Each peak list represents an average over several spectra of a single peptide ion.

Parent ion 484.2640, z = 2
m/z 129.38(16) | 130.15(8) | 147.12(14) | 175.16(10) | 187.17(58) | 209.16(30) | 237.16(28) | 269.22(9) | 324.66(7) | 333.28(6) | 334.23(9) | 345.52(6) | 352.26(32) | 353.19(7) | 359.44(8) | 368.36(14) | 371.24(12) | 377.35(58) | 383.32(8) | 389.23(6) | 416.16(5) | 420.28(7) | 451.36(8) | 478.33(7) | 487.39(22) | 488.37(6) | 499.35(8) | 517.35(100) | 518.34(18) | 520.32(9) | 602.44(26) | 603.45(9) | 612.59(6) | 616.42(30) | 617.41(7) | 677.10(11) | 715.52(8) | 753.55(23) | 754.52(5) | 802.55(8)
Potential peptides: {"TIHVPSGEK": "almost certain"}
Mods: none
Elemental formula: C42H70N12O14
Monoisotopic mass: 966.5134 Da
Matched intensity: 57%
Bonds covered: 6 of 8
Ions assigned: 147.12 [y1] | 333.28 [y3] | 420.28 [y4] | 517.35 [y5] | 616.42 [y6] | 753.55 [y7] | 377.35 [y7^2] | 352.26 [b3] | 451.36 [b4] | 499.35 [y5-H2O] | 334.23 [b3-H2O] | 187.17 [a2] | 353.19 [b3 M+1] | 518.34 [y5 M+1] | 754.52 [y7 M+1]

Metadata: Biological source: Zea mays. Precursor fragmentation: HCD. MS2 resolution: low (0.5 m/z tolerance).